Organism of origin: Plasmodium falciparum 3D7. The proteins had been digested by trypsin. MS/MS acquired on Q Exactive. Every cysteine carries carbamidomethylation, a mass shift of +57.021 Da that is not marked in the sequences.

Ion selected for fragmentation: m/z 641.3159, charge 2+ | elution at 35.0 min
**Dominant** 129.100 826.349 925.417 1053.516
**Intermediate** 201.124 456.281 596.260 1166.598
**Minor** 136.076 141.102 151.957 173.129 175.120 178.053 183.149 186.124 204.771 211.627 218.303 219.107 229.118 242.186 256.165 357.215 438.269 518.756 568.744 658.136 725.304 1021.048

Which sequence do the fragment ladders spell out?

The precursor sits at m/z 641.3159 with charge 2+, so the neutral mass is 1280.617 Da.

Series: y; read from: C-terminus; start: water plus a proton (19.018):
y1 175.120: +156.102 = R
y? 596.260: +421.140 = a stretch that the mass alone does not identify
y? 725.304: +129.044 = E
y? 826.349: +101.045 = T
y? 925.417: +99.068 = V
y? 1053.516: +128.099 = K
y? 1166.598: +113.082 = L/I
What is left from the last y ion to MH+: 115.03 = D

b-ion ladder, read starting at the N-terminus, from a single proton (1.007):
b2 229.118: +228.111 = a gap that may be D + L/I, or E + V, or M + P (this step gives no order)
b3 357.215: +128.097 = K
b4 456.281: +99.066 = V

Sequence with mass gaps: DLKVTE(421.140 Da)R. I and L are not distinguished.

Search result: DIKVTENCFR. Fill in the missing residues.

Gap 421.140 -> NC[+57.0215]F (421.142)
Calculated mass 1280.618 Da; observed 1280.617 Da.

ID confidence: confident, 99%
Fragment annotation:
* 175.120 = y_1
* 596.260 = y_4
* 725.304 = y_5
* 826.349 = y_6
* 925.417 = y_7
* 1053.516 = y_8
* 1166.598 = y_9
* 229.118 = b_2
* 357.215 = b_3
* 456.281 = b_4
* 438.269 = b_4-H2O
* 201.124 = a_2
* 242.186 = int IK